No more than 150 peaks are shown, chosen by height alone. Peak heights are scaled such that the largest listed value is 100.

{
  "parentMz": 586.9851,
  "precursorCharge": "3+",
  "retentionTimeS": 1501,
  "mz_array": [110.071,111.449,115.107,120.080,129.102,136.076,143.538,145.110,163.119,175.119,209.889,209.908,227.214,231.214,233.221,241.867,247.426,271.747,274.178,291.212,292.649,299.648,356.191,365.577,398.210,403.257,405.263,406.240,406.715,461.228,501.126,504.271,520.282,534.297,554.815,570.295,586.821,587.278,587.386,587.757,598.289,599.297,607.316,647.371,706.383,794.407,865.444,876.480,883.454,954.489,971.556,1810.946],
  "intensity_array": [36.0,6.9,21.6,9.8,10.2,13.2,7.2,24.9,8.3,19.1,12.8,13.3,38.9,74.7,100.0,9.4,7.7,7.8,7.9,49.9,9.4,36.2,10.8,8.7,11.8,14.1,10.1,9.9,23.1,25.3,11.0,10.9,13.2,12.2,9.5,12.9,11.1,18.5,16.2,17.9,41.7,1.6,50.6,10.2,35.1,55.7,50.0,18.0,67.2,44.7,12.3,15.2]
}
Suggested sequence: [iTRAQ4plex]-MNAHLTAAVVSNDK[iTRAQ4plex] (near certain)
PTMs: an iTRAQ 4-plex tag on the N-terminus and an iTRAQ 4-plex tag on K14; Molecular formula: C69[13C]6H127N21[15N]2O23S; Calculated mass: 1757.9338 Da; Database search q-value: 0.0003; Measured neutral mass: 1757.933 Da; Order not shown by the fragments: M1-A3
Ions assigned:
y1	291.212
y2	406.240
y3	520.282
y4	607.316
y5	706.383
y7	876.480
b3	461.228
b4	598.289
b4++	299.648
b5++	356.191
b6++	406.715
b7	883.454
b8	954.489
b6-H2O	794.407
b7-H2O	865.444
a4	570.295
H immonium	110.071
intact tag	145.110
reporter	115.107
b4 13C	599.297

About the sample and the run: Species in the dataset: Triticum aestivum and Triticum turgidum subsp. durum. Recorded for this sample: material: wholemeal flour (grain); extract: total extractable protein (50% 1-propanol, Tris-HCl, DTT), tryptic peptides; itraq mix: control cultivar (114, 116) and ATI-silenced line (115, 117). Proteolysis: trypsin. The instrument was Q Exactive HF.